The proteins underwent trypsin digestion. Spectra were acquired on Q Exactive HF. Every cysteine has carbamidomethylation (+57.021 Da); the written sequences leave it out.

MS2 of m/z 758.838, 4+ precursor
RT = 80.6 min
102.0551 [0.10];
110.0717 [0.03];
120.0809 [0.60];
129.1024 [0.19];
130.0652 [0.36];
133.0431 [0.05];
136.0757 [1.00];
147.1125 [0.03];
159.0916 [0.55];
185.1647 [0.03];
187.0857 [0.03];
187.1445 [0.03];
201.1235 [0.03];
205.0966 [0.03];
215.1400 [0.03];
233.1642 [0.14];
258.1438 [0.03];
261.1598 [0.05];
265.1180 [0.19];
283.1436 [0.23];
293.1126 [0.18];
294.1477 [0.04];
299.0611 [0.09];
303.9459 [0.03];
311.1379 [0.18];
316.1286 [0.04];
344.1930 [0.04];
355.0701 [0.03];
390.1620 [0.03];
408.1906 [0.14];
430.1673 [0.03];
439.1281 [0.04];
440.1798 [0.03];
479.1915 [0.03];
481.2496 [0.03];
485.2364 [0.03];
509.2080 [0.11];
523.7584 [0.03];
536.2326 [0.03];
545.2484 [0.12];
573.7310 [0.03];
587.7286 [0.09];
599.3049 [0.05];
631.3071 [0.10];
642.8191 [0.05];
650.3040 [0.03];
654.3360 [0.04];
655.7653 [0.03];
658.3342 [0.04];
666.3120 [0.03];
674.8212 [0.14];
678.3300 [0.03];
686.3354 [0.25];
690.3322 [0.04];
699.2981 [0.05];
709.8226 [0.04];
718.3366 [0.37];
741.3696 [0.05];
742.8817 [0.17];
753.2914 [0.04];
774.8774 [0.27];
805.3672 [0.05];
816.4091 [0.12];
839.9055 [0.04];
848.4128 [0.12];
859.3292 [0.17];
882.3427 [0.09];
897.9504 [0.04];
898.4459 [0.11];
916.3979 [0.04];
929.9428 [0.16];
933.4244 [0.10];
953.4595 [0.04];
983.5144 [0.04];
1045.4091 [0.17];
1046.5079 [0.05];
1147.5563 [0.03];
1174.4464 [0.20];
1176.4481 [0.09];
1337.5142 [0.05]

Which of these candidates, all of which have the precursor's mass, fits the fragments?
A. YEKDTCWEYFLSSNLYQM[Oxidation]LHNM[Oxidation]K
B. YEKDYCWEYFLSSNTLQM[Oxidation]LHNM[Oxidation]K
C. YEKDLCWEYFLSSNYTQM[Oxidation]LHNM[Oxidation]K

(B)
Match counts for b and y ions: 9 for A, 25 for B and 9 for C.

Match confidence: high
Identified fragments:
102.0551: E immonium
110.0717: H immonium
120.0809: F immonium
129.1024: y1-H2O
133.0431: C(cam) immonium
136.0757: Y immonium
147.1125: y1
159.0916: W immonium
187.1445: TL-CO internal
201.1235: LS internal
215.1400: TL internal
233.1642: FL-CO internal
258.1438: EK internal
261.1598: FL internal
265.1180: a2
283.1436: YF-CO internal
293.1126: b2
294.1477: y2
311.1379: YF internal
316.1286: WE internal
344.1930: y3-CH4SO
390.1620: SSNT internal
408.1906: y3
430.1673: b6^2+
439.1281: DYC internal
440.1798: EYF internal
479.1915: WEY internal
481.2496: y4-CH4SO
523.7584: y8^2+
536.2326: b4
545.2484: y4
587.7286: b8^2+
599.3049: y10-CH4SO^2+
631.3071: y10^2+
642.8191: y11-CH4SO^2+
658.3342: y5
666.3120: y11-NH3^2+
674.8212: y11^2+
686.3354: y12-CH4SO^2+
699.2981: b5
709.8226: y12-NH3^2+
718.3366: y12^2+
741.3696: y6-CH4SO
742.8817: y13-CH4SO^2+
774.8774: y13^2+
805.3672: y6
816.4091: y14-CH4SO^2+
839.9055: y14-NH3^2+
848.4128: y14^2+
859.3292: b6
897.9504: y15-CH4SO^2+
916.3979: y7-NH3
929.9428: y15^2+
933.4244: y7
1045.4091: b7
1046.5079: y8
1147.5563: y9
1174.4464: b8
1337.5142: b9